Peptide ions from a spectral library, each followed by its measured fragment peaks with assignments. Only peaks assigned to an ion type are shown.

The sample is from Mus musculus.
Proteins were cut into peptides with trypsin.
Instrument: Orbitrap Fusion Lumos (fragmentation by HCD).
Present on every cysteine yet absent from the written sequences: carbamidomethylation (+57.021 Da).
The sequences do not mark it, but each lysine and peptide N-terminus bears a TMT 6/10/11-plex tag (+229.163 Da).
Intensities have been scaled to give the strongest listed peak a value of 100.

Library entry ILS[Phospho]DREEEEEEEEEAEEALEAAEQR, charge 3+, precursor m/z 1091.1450
	158.092 Th, 11 (y_1-NH3+)
	175.119 Th, 44 (y_1+)
	201.087 Th, 17 (internal EA)
	230.170 Th, 100 (cleaved tag)
	241.082 Th, 36 (internal EE-H2O)
	259.093 Th, 32 (internal EE)
	286.151 Th, 23 (y_2-NH3+)
	303.178 Th, 61 (y_2+)
	312.120 Th, 12 (internal EEA-H2O)
	314.171 Th, 11 (internal EAL)
	315.260 Th, 29 (a_1+)
	330.130 Th, 16 (internal EEA)
	343.255 Th, 34 (b_1+)
	456.339 Th, 15 (b_2+)
	503.258 Th, 17 (y_4+)
	525.361 Th, 15 (b_3-H3PO4+)
	574.295 Th, 52 (y_5+)
	592.313 Th, 17 (b_8-H3PO4++)
	640.388 Th, 22 (b_4-H3PO4+)
	656.835 Th, 11 (b_9-H3PO4++)
	703.339 Th, 23 (y_6+)
	721.356 Th, 20 (b_10-H3PO4++)
	785.877 Th, 29 (b_11-H3PO4++)
	816.422 Th, 23 (y_7+)
	850.398 Th, 35 (b_12-H3PO4++)
	887.460 Th, 49 (y_8+)
	914.919 Th, 31 (b_13-H3PO4++)
	979.440 Th, 30 (b_14-H3PO4++)
	998.494 Th, 11 (y_9-H2O+)
	1014.957 Th, 17 (b_15-H3PO4++)
	1015.462 Th, 24 (b_15-H3PO4++ isotope)
	1016.503 Th, 33 (y_9+)
	1058.488 Th, 21 (parent-H3PO4+++)
	1058.823 Th, 56 (parent-H3PO4+++ isotope)
	1079.483 Th, 15 (b_16-H3PO4++)
	1079.981 Th, 25 (b_16-H3PO4++ isotope)
	1144.001 Th, 14 (b_17-H3PO4++)
	1145.544 Th, 20 (y_10+)
	1216.582 Th, 40 (y_11+)
	1267.542 Th, 13 (y_21++)
	1345.624 Th, 20 (y_12+)
	1474.671 Th, 25 (y_13+)
Confidence: 0.99

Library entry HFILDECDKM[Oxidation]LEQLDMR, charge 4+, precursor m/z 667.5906
	110.071 Th, 26 (immonium H)
	120.081 Th, 39 (immonium F)
	175.119 Th, 26 (y_1+)
	230.170 Th, 100 (cleaved tag)
	306.160 Th, 61 (y_2+)
	339.235 Th, 10 (a_1+)
	367.229 Th, 63 (b_1+)
	428.251 Th, 11 (b_5++)
	514.298 Th, 72 (b_2+)
	627.382 Th, 30 (b_3+)
	662.330 Th, 16 (y_5+)
	740.466 Th, 7 (b_4+)
	791.375 Th, 7 (y_6+)
	855.494 Th, 14 (b_5+)
Confidence: 0.99

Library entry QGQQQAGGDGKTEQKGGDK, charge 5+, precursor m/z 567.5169
	230.170 Th, 71 (cleaved tag)
	358.229 Th, 26 (b_1+)
	376.276 Th, 30 (y_1+)
	398.224 Th, 15 (b_2-NH3+)
	415.251 Th, 42 (b_2+)
	481.804 Th, 8 (y_5++)
	515.315 Th, 13 (a_3+)
	543.310 Th, 66 (b_3+)
	545.835 Th, 18 (y_6++)
	579.016 Th, 37 (y_10+++)
	605.346 Th, 15 (y_4+)
	617.359 Th, 8 (y_11+++)
	636.365 Th, 17 (y_12+++)
	643.373 Th, 6 (a_4+)
	655.373 Th, 100 (y_13+++)
	660.882 Th, 8 (y_8++)
	671.370 Th, 27 (b_4+)
	679.052 Th, 56 (y_14+++)
	721.739 Th, 14 (y_15+++)
	799.426 Th, 6 (b_5+)
Confidence: 0.99

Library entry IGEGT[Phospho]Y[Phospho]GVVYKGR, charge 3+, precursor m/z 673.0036
	136.076 Th, 22 (immonium Y)
	175.119 Th, 20 (y_1+)
	216.042 Th, 11 (immonium Y(ph))
	230.170 Th, 100 (cleaved tag)
	232.140 Th, 8 (y_2+)
	315.260 Th, 24 (a_1+)
	343.254 Th, 24 (b_1+)
	376.735 Th, 20 (y_4++)
	400.276 Th, 8 (b_2+)
	426.269 Th, 20 (y_5++)
	504.314 Th, 8 (y_7++)
	529.319 Th, 20 (b_3+)
	586.342 Th, 10 (b_4+)
	625.830 Th, 7 (y_8++)
	640.345 Th, 55 (parent-H3PO4+++)
	669.377 Th, 21 (b_5-H3PO4+)
	695.857 Th, 10 (y_10-H3PO4++)
	696.359 Th, 17 (y_10-H3PO4++ isotope)
	735.436 Th, 15 (y_4-NH3+)
	752.461 Th, 12 (y_4+)
	788.890 Th, 12 (y_12-H3PO4++)
	789.391 Th, 23 (y_12-H3PO4++ isotope)
	834.506 Th, 9 (y_5-NH3+)
	835.506 Th, 9 (y_5-NH3+ isotope)
	851.530 Th, 8 (y_5+)
	969.427 Th, 19 (b_7-H3PO4+)
	1068.495 Th, 13 (b_8-H3PO4+)
Confidence: 0.99